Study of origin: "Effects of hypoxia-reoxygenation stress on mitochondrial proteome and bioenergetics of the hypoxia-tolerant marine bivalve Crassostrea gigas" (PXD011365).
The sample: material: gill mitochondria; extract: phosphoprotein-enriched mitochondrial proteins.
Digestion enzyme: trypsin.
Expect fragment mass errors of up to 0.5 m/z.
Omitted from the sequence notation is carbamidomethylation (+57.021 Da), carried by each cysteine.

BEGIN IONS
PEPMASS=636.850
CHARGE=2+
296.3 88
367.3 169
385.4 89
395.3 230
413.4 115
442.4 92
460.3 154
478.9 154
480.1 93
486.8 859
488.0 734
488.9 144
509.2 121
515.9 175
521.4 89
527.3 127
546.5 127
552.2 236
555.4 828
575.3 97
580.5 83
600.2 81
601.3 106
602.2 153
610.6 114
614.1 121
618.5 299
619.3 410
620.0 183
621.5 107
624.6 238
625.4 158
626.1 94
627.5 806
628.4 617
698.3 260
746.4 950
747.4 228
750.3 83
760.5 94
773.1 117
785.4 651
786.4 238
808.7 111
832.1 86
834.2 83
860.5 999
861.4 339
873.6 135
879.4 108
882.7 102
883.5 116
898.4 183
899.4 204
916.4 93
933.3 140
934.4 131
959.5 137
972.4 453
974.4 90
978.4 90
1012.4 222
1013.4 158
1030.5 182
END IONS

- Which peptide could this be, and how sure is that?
  EIAVNPQFVQK
Probability: 99%

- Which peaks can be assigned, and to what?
  521.4 [y4], 746.4 [y6], 860.5 [y7], 959.5 [y8], 1030.5 [y9], 515.9 [y9²⁺], 413.4 [b4], 527.3 [b5], 899.4 [b8], 395.3 [b4-H2O], 509.2 [b5-H2O], 627.5 [parent-H2O²⁺], 747.4 [y6 M+1], 861.4 [y7 M+1]